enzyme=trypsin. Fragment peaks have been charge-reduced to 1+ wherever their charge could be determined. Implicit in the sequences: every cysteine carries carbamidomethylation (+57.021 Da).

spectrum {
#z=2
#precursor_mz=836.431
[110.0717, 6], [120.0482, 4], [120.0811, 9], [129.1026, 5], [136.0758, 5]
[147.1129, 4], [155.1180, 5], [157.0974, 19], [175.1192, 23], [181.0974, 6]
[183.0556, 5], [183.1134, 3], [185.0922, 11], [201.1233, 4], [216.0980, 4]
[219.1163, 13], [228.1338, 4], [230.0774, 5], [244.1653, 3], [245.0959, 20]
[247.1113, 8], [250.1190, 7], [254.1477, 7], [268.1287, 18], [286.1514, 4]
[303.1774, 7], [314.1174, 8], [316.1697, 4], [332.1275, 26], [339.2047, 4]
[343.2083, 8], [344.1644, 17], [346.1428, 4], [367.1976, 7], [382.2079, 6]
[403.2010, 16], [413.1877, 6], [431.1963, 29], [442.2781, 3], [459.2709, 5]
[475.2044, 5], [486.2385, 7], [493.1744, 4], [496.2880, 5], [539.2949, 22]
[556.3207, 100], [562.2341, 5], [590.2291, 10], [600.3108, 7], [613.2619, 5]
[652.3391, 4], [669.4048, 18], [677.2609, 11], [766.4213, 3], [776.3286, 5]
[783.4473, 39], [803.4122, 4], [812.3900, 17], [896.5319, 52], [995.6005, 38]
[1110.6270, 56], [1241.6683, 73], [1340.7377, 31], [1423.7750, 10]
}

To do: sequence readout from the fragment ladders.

Given a precursor m/z of 836.431 and a charge of 2+, the neutral mass equals 1670.847 Da.

The y series goes from the C-terminus, and its starting value is water plus a proton (19.018):
y1 175.1192: +156.1014 = R
y2 303.1774: +128.0582 = Q
y 459.2709: +156.0935 = perhaps R, or G + V (order unknown)
y 556.3207: +97.0498 = P
y 669.4048: +113.0841 = L/I
y 783.4473: +114.0425 = N
y 896.5319: +113.0846 = L/I
y 995.6005: +99.0686 = V
y 1110.6270: +115.0265 = D
y 1241.6683: +131.0413 = M
y 1340.7377: +99.0694 = V
Delta mass, final y ion to intact peptide (MH+): 331.12 = an unresolved gap

b ladder (N-terminus first), start = proton (1.007):
b2 185.0922: +184.0849 = perhaps P + S (order unknown)
b3 332.1275: +147.0353 = M(+15.99)
b4 431.1963: +99.0688 = V
b5 562.2341: +131.0378 = M
b6 677.2609: +115.0268 = D
b7 776.3286: +99.0677 = V

Putting the steps together: (184.0849 Da)M[Oxidation]VMDVLNLP(156.0935 Da)QR. This is not a full sequence. L = Leu or Ile.

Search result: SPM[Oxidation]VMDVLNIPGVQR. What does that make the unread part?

184.0849 Da is SP, whose residues add up to 184.085.
156.0935 Da is GV, whose residues add up to 156.090.
Total: 1670.848 Da calculated, 1670.847 Da from the precursor.

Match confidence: firm, 99%
Fragment annotation: 175.1192 y1 | 303.1774 y2 | 459.2709 y4 | 556.3207 y5 | 669.4048 y6 | 783.4473 y7 | 896.5319 y8 | 995.6005 y9 | 1110.6270 y10 | 1241.6683 y11 | 1340.7377 y12 | 185.0922 b2 | 332.1275 b3 | 431.1963 b4 | 562.2341 b5 | 677.2609 b6 | 776.3286 b7 | 286.1514 y2-NH3 | 539.2949 y5-NH3 | 766.4213 y7-NH3 | 1423.7750 y13-CH4SO | 268.1287 b3-CH4SO | 314.1174 b3-H2O | 367.1976 b4-CH4SO | 413.1877 b4-H2O | 613.2619 b6-CH4SO | 157.0974 a2 | 403.2010 a4 | 219.1163 int. M[Oxidation]V-CO | 228.1338 int. LN | 245.0959 int. PM[Oxidation] | 247.1113 int. M[Oxidation]V | 254.1477 int. PGV | 344.1644 int. PM[Oxidation]V | 346.1428 int. VMD | 382.2079 int. NIPG | 475.2044 int. PM[Oxidation]VM | 590.2291 int. PM[Oxidation]VMD